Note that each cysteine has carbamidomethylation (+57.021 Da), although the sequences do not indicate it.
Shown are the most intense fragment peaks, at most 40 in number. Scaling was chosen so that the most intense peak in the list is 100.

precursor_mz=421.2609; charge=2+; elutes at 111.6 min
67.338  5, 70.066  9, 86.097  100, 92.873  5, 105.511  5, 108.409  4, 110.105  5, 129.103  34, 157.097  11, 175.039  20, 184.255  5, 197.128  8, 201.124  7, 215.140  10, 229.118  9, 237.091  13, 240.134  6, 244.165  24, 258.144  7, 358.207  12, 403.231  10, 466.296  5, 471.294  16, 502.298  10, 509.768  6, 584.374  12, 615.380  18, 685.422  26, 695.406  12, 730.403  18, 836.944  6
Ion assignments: {"358.207": "y3", "471.294": "y4", "584.374": "y5", "258.144": "b2", "695.406": "b6", "129.103": "y1-H2O", "240.134": "b2-H2O", "466.296": "b4-H2O", "70.066": "imm(P)", "86.097": "imm(L/I)"}
Candidate: KELLPNK [probable]
Mods: none; Molecular formula: C38H68N10O11; Precursor mass error: +0.4 ppm; Share of listed intensity explained: 49%; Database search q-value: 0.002; Organism: Rattus norvegicus; Precursor neutral mass: 840.507 Da

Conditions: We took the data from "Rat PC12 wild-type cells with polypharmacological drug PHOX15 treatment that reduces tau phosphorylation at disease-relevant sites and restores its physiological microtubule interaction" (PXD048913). The sample was sourced from Rattus norvegicus. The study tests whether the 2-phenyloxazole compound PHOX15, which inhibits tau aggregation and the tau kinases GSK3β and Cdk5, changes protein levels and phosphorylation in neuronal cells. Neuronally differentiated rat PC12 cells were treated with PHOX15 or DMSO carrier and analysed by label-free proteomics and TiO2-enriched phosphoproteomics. Digestion protease: trypsin. The mass spectrometer used for acquisition was Q Exactive.